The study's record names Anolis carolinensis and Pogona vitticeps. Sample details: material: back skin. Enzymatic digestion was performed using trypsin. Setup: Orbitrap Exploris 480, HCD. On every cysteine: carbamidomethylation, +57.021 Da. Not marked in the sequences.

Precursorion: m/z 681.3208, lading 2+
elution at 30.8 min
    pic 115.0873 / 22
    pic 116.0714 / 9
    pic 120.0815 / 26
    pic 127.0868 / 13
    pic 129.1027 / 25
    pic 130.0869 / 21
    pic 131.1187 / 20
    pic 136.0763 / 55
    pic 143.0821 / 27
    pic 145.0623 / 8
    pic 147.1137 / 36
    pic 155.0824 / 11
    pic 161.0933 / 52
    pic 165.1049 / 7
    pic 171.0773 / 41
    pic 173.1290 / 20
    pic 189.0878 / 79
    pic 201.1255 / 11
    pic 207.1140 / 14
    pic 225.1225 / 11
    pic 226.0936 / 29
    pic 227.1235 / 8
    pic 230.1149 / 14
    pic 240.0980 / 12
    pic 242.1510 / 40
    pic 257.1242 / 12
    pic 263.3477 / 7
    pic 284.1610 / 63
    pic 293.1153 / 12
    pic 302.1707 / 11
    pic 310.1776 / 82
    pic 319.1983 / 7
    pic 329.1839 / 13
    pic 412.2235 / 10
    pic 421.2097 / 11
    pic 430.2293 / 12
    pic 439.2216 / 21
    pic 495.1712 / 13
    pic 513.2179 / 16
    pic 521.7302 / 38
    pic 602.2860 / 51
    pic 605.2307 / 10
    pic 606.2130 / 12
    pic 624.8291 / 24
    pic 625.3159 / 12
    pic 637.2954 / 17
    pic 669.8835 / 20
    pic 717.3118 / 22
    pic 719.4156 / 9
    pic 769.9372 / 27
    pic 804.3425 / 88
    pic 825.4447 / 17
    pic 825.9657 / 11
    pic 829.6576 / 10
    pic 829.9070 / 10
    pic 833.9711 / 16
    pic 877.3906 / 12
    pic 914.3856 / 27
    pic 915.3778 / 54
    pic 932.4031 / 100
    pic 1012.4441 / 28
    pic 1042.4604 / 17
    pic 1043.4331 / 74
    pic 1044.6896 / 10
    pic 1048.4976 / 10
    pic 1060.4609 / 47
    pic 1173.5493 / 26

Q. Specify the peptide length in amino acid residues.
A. Number of residues: 11.

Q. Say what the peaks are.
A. y1-H2O = 129.1027; y1-NH3 = 130.0869; imm(Y) = 136.0763; y1 = 147.1137; a2 = 161.0933; b2-H2O = 171.0773; int. SL-CO = 173.1290; b2 = 189.0878; int. SL = 201.1255; int. LQ = 242.1510; int. QQ = 257.1242; b3-H2O = 284.1610; int. YE = 293.1153; b3 = 302.1707; y2 = 310.1776; int. SLQ = 329.1839; b4-H2O = 412.2235; y3-H2O = 421.2097; b4 = 430.2293; y3 = 439.2216; int. SDYE = 495.1712; y8-H2O²⁺ = 521.7302; y4 = 602.2860; y5 = 717.3118; y6 = 804.3425; y7-H2O = 914.3856; y7-NH3 = 915.3778; y7 = 932.4031; y8-H2O = 1042.4604; y8-NH3 = 1043.4331; y8 = 1060.4609; y9 = 1173.5493

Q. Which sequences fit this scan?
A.
- TSLQQSDYEYK (prob. 0.99)